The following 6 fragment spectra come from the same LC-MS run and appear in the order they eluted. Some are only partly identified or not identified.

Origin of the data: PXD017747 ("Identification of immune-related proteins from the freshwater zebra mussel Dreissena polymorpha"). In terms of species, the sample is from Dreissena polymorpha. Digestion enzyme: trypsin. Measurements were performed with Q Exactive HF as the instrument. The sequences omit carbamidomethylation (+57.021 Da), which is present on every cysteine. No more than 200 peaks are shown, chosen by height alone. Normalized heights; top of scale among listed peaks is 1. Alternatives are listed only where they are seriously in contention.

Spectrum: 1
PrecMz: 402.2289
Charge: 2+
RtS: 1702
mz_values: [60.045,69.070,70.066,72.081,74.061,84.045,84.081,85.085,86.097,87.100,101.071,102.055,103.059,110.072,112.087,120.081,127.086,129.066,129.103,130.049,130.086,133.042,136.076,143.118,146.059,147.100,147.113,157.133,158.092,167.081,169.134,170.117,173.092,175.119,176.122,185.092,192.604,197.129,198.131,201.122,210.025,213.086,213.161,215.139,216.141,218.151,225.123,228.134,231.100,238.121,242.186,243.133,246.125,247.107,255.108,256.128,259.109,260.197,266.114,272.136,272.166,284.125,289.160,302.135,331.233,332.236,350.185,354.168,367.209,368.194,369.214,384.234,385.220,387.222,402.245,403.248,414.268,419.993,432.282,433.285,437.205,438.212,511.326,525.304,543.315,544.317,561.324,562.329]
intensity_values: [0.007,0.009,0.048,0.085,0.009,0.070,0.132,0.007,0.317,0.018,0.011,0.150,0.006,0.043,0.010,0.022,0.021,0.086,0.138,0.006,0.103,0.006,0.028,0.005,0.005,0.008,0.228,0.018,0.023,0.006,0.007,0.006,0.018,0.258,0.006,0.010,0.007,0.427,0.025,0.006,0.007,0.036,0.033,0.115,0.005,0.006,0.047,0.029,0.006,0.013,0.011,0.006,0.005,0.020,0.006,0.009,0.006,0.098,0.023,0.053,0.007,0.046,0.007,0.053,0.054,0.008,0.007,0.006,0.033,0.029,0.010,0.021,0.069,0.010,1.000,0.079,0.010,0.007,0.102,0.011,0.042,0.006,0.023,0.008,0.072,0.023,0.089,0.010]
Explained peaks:
m/z 86.097: imm(L/I)
m/z 147.113: y1
m/z 102.055: a1
m/z 129.103: y1-H2O
m/z 84.081: imm(K-NH3)
m/z 215.139: a2
m/z 130.086: y1-NH3
m/z 432.282: y4
m/z 260.197: y2
m/z 561.324: y5
m/z 543.315: y5-H2O
m/z 84.045: imm(E-H2O)
m/z 331.233: y3
m/z 302.135: int. ETA
m/z 225.123: b2-H2O
m/z 284.125: int. ETA-H2O
m/z 544.317: y5-H2O isotope
m/z 87.100: imm(L/I) isotope
m/z 242.186: y2-H2O
m/z 433.285: y4 isotope
m/z 562.329: y5 isotope
m/z 414.268: y4-H2O
m/z 74.061: imm(T)
m/z 332.236: y3 isotope
m/z 85.085: imm(K-NH3) isotope
m/z 243.133: b2
m/z 354.168: b3-H2O
m/z 103.059: a1 isotope
m/z 216.141: a2 isotope
Proposed peptide: EIETAIK
Confidence: good
Elemental formula: C35H62N8O13 | Share of listed intensity explained: 41% | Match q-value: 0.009

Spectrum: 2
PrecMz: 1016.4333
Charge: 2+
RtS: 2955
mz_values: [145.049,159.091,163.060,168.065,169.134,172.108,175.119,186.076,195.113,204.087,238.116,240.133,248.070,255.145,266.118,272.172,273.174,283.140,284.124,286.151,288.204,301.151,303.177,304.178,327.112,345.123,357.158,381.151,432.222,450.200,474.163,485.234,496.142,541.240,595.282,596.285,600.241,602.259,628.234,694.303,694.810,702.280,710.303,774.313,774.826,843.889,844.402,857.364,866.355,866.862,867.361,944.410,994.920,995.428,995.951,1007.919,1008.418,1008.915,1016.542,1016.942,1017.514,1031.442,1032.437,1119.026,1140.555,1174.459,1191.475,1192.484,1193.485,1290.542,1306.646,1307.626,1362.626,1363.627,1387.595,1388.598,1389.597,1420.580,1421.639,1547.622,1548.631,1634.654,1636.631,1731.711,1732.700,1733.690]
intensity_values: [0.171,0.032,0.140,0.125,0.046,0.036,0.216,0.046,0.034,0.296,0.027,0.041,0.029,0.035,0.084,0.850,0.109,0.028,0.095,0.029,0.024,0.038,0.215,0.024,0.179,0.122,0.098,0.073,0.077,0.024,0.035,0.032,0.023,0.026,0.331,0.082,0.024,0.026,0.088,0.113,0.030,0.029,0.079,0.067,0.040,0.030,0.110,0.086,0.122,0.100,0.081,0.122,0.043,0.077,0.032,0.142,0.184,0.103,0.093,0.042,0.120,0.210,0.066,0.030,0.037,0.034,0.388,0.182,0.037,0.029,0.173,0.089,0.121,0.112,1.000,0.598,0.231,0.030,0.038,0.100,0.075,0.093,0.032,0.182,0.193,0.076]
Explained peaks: none
Proposed peptide: no confident match

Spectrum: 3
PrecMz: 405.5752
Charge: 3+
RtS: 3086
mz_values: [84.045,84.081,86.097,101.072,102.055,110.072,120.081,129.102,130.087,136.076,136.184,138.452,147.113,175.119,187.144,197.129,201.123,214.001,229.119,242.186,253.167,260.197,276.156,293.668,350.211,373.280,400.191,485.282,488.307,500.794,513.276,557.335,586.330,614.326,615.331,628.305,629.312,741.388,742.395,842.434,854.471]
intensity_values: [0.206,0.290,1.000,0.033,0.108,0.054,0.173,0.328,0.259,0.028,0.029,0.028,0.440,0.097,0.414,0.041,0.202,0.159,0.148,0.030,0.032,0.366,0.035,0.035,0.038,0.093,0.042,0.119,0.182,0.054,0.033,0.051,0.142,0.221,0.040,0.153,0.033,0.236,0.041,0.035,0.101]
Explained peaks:
m/z 86.097: imm(L/I)
m/z 147.113: y1
m/z 187.144: y3++
m/z 260.197: y2
m/z 129.102: y1-H2O
m/z 84.081: imm(K-NH3)
m/z 130.087: y1-NH3
m/z 741.388: b6
m/z 84.045: imm(E-H2O)
m/z 201.123: int. DL-CO
m/z 628.305: b5
m/z 229.119: int. DL
m/z 102.055: imm(E)
m/z 373.280: y3
m/z 400.191: b3
m/z 742.395: b6 isotope
m/z 842.434: b7
m/z 629.312: b5 isotope
m/z 242.186: y2-H2O
Proposed peptide: RNEDLLTIIK
Confidence: good
Elemental formula: C53H95N15O17 | Share of listed intensity explained: 72% | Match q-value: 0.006

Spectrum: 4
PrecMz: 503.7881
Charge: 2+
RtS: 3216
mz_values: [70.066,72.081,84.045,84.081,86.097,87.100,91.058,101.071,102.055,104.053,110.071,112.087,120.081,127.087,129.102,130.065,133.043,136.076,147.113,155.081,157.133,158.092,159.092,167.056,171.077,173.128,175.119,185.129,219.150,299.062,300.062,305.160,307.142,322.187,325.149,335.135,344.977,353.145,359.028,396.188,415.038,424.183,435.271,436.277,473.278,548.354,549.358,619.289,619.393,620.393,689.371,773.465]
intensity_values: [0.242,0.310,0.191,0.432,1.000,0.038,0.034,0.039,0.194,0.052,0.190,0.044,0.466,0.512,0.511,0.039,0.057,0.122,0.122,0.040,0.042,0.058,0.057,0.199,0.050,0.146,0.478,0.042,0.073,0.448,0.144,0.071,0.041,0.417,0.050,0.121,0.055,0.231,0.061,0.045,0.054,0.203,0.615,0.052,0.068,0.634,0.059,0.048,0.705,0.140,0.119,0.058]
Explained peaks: none
Proposed peptide: no reliable match

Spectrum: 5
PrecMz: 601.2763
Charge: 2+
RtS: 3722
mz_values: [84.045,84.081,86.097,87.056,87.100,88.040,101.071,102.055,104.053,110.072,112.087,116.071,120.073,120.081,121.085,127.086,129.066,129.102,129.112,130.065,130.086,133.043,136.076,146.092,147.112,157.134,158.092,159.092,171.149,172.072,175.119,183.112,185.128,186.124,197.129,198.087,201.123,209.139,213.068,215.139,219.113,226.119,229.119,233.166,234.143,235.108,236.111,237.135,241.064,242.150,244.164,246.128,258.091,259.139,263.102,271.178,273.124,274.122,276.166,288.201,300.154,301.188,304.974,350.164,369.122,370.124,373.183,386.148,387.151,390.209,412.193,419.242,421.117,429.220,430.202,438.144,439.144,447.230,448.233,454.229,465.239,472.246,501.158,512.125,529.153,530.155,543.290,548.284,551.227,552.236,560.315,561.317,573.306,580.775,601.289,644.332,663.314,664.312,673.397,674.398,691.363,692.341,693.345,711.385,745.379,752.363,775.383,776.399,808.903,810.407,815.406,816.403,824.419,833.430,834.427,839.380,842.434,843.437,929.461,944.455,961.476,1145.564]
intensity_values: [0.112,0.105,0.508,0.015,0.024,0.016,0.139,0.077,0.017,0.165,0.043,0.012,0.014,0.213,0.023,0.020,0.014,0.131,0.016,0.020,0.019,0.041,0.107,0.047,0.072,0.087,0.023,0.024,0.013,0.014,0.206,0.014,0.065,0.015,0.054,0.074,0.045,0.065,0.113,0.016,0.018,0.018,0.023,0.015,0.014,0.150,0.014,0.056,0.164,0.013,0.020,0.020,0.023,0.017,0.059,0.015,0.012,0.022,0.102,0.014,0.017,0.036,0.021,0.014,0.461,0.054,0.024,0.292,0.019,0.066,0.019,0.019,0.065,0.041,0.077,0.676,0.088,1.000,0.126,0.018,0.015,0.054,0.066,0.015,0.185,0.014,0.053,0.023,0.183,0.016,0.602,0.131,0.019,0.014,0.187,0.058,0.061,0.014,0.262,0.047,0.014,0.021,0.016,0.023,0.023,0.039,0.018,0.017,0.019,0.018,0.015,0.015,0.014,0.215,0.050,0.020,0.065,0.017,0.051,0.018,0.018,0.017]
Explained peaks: none
Proposed peptide: no reliable match

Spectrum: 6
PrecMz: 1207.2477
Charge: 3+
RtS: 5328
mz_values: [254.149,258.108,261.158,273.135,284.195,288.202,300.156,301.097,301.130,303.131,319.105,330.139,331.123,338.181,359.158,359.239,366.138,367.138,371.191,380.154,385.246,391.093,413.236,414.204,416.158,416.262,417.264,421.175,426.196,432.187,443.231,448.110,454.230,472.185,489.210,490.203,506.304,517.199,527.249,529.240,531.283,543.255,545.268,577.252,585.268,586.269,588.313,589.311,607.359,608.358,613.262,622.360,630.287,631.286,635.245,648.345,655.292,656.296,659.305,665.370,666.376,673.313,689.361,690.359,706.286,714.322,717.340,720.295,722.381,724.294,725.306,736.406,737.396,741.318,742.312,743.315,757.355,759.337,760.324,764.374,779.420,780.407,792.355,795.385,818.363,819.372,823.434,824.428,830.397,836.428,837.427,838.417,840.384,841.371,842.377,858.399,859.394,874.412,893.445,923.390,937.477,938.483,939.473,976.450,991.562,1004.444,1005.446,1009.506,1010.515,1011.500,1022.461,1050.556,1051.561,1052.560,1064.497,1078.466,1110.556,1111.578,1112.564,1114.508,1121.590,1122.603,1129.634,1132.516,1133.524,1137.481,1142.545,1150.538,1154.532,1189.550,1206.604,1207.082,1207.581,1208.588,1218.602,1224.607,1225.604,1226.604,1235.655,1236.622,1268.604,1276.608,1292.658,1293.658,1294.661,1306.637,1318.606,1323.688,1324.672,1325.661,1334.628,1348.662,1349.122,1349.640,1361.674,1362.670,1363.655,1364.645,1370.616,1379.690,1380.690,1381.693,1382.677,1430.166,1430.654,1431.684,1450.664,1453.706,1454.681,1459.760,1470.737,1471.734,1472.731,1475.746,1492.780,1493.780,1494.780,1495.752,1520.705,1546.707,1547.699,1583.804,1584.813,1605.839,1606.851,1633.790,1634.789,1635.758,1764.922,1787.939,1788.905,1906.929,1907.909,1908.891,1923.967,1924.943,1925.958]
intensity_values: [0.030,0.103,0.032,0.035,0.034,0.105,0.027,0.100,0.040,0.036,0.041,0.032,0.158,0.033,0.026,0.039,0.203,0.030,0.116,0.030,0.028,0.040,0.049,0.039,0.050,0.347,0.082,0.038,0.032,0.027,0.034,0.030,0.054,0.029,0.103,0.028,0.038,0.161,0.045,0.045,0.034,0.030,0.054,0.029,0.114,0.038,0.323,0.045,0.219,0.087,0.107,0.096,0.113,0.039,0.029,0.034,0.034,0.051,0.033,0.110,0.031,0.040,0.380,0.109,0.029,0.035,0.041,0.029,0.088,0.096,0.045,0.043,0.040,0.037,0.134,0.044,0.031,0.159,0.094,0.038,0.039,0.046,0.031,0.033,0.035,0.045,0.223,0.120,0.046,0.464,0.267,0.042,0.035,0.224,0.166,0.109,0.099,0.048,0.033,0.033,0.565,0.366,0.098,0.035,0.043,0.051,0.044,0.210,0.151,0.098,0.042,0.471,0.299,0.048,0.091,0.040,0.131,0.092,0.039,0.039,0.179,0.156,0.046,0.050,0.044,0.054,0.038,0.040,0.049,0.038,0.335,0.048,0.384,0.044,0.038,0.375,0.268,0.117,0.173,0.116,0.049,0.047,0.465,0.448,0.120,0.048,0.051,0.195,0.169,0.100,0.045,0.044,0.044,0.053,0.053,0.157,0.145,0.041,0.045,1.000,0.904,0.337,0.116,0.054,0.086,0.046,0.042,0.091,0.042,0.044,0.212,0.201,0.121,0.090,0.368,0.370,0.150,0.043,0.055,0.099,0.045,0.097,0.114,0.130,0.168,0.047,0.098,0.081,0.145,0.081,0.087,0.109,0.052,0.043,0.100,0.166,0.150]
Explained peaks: none
Proposed peptide: none found
A peptide near this m/z would explain some peaks: TDNWLEVYGAETSNICGTLISGNALTFTGDQLR, charge 3, m/z 1206.25; its peaks: y2 288.202, b3 331.123, y3 416.262, y5 588.313, b5 630.287, y6 689.361, y7 836.428, b7 858.399, y8 937.477, y9 1050.556, y10 1121.590, y12 1292.658, y13 1379.690, y14 1492.780, y18 1923.967